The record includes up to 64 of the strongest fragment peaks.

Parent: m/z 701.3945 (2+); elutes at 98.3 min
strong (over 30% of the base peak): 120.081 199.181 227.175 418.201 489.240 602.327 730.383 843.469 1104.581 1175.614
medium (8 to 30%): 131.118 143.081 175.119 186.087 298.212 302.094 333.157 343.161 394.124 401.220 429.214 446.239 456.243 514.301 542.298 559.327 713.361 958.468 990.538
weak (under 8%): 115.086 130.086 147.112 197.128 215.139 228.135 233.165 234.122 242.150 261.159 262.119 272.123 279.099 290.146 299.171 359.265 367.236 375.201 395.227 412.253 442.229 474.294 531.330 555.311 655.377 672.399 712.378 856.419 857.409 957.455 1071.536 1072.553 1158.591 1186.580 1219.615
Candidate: LIANFIQLAGADR, probability 80%; alternatively LIANFLQLAGADR, probability 20%
Leucine and isoleucine cannot be told apart here.
Neutral mass: 1400.774 Da
Labelled peaks for the first candidate:
175.119: y(1)
290.146: y(2)
418.201: y(4)
489.240: y(5)
602.327: y(6)
730.383: y(7)
843.469: y(8)
990.538: y(9)
1104.581: y(10)
1175.614: y(11)
227.175: b(2)
298.212: b(3)
412.253: b(4)
559.327: b(5)
672.399: b(6)
712.378: y(7)-18
713.361: y(7)-17
1158.591: y(11)-17
395.227: b(4)-17
542.298: b(5)-17
655.377: b(6)-17
199.181: a(2)
531.330: a(5)
186.087: internal-AN
233.165: internal-FI-28
234.122: internal-NF-28
242.150: internal-IQ
261.159: internal-FI
262.119: internal-NF
299.171: internal-IAN
333.157: internal-ANF
375.201: internal-NFI
446.239: internal-IANF
120.081: imm. F

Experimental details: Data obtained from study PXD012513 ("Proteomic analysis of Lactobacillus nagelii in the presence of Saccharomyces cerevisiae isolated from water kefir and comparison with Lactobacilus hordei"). Recorded for this sample: organism: Liquorilactobacillus hordei; strain: TMW 1.1822; material: whole culture cells; treatment: none (single culture); time: 10 hour; medium: water kefir medium. Peptides were produced with trypsin as the protease. Acquired on Q Exactive HF with HCD.